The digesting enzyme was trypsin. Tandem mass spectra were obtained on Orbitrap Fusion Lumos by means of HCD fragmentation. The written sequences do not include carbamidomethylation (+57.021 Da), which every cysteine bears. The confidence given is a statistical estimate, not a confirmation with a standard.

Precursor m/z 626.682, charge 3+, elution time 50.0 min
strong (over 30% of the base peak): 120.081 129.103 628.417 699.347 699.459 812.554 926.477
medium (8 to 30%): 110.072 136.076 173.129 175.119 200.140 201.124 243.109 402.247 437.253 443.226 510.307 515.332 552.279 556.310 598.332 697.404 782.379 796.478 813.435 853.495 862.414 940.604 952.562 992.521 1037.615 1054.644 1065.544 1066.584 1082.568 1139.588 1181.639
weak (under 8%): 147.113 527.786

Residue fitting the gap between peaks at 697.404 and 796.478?
Measured gap 99.074 versus residue mass 99.068: a match to valine (V).

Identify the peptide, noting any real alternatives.
KVGANQVVGVNLFDVYR
Probability correct: 99%

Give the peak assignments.
y1 = 175.119, y3 = 437.253, y4 = 552.279, y5 = 699.347, y7 = 926.477, y9 = 1082.568, y10 = 1181.639, b6 = 598.332, b7 = 697.404, b8 = 796.478, b9 = 853.495, b10 = 952.562, y9-NH3 = 1065.544, GAN internal = 243.109, F immonium = 120.081, Y immonium = 136.076

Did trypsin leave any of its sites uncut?
Missed after K1; count 1.

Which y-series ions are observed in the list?
y1, y3, y4, y5, y7, y9 and y10.

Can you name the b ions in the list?
b6, b7, b8, b9 and b10.